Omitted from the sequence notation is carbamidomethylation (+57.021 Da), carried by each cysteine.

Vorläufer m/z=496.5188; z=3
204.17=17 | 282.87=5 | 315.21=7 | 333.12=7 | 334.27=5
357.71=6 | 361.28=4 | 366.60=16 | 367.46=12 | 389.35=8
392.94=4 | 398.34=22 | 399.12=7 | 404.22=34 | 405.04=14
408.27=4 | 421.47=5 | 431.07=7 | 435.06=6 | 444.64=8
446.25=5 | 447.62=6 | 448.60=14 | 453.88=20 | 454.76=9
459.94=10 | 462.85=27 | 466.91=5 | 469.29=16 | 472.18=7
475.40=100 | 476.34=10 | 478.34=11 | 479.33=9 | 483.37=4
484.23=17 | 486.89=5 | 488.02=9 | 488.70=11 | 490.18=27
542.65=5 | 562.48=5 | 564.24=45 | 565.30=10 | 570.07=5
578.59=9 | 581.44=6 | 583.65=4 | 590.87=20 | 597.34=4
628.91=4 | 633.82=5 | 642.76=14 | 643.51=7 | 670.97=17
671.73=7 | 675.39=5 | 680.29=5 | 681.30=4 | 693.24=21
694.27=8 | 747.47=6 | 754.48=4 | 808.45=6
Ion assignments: y2 at 204.17, y3 at 333.12, y4 at 404.22, y5 at 564.24, y6 at 693.24, y7 at 808.45, y8(2+) at 469.29, y10(2+) at 590.87, y11(2+) at 670.97, b5 at 680.29, b6(2+) at 398.34, b7(2+) at 462.85, b8(2+) at 542.65, b9(2+) at 578.59, b10(2+) at 642.76, y3-18 at 315.21, b7-18(2+) at 453.88, a3 at 408.27, y5 13C at 565.30, y6 13C at 694.27
Candidates, best first:
#1 M[Oxidation]CKDEDECAEGK (0.99)
Modifications: oxidation on M1
Calculated monoisotopic mass: 1486.5374 Da
Intensity explained: 42%
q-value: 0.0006
From protein: Fibrillin-1 (Fbn1, A6HPX0)
Position in protein: 2245-2256
Precursor neutral mass: 1486.535 Da
Residues the ladder does not order: K3-D4, G11-K12

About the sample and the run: The sample was obtained from Rattus norvegicus. The study compares the extracellular matrix proteome of the outer fraction (capsule, subcapsular cells and zona glomerulosa) and the inner fraction (zona fasciculata/reticularis) of the rat adrenal cortex after decellularization. Samples from male and female rats (three pooled samples per sex and fraction, five animals each) were also compared by sex using label-free quantification. Recorded for this sample: strain: Sprague-Dawley; extract: decellularized extracellular matrix; sex: female. Cleavage enzyme: trypsin. Acquired on LTQ Orbitrap Velos with CID. Expect fragment mass errors of up to 0.5 m/z.